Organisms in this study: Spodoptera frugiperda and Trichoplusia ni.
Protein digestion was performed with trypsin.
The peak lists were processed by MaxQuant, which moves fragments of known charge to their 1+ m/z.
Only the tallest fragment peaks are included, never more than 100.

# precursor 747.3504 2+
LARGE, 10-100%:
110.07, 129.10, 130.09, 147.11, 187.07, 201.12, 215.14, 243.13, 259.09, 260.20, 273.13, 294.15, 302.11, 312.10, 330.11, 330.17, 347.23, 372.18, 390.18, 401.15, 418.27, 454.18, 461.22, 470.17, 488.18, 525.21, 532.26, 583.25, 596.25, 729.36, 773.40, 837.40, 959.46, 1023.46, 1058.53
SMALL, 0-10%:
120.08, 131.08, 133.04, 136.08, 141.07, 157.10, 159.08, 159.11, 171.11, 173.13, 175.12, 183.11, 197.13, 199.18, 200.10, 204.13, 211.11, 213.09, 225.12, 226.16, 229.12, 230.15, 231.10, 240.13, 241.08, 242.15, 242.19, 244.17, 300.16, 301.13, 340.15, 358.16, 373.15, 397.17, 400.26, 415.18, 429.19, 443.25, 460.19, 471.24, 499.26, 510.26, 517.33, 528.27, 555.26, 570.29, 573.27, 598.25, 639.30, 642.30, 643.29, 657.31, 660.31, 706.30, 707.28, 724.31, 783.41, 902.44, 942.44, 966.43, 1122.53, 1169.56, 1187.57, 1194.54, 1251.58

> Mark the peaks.
y_1 +K	147.11
y_2 +M[Oxidation]	294.15
y_3 +C[Carbamidomethyl]	454.18
y_4 +A	525.21
y_5 +A	596.25
y_6 +Q	724.31
y_7 +L	837.40
y_8 +E	966.43
y_9 +G	1023.46
y_10 +V	1122.53
y_11 +E	1251.58
b_2 +LE	243.13
b_3 +E	372.18
b_4 +V	471.24
b_5 +G	528.27
b_6 +E	657.31
y_1-H2O	129.10
y_1-NH3	130.09
y_2-CH4SO	230.15
y_3-CH4SO	390.18
y_4-CH4SO	461.22
y_5-CH4SO	532.26
y_6-CH4SO	660.31
y_6-NH3	707.28
y_7-CH4SO	773.40
y_8-CH4SO	902.44
y_9-CH4SO	959.46
y_10-CH4SO	1058.53
y_11-CH4SO	1187.57
b_2-H2O	225.12
b_5-H2O	510.26
b_6-H2O	639.30
a_2	215.14
a_4	443.25
internal GEL	300.16
internal EEV-H2O	340.15
internal EEV	358.16
internal EEVG	415.18
imm. C(cam)	133.04

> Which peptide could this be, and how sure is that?
LEEVGELQAAC[Carbamidomethyl]M[Oxidation]K
Assignment confidence: 99%

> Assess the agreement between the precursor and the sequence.
Using the theoretical m/z of 747.3524, one obtains an error of -2.6 ppm.

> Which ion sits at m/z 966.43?
What appears at m/z 966.43 is y_8, namely the last 8 residues (ELQAACMK), charge 1+.